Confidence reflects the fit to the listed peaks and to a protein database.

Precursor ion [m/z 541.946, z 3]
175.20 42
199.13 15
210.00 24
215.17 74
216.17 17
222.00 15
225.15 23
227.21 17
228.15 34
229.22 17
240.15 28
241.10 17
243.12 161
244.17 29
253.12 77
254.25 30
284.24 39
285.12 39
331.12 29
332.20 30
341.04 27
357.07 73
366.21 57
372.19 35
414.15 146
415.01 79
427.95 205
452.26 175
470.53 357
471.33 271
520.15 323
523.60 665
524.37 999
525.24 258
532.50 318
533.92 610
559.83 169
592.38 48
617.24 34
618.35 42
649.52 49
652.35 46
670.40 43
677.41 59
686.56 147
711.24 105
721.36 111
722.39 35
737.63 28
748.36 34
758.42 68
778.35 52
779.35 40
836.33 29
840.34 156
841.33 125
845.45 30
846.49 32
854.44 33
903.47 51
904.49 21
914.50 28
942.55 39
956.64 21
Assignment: none found

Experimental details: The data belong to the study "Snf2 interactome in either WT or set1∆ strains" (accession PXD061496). Sample from Saccharomyces cerevisiae. Sample details: material: Snf2-GFP affinity purification; extract: GFP nanobody pull-down, in-gel trypsin digest. The protease used was trypsin. MS/MS acquired on Orbitrap Fusion. MS2 resolution: low (0.5 m/z tolerance).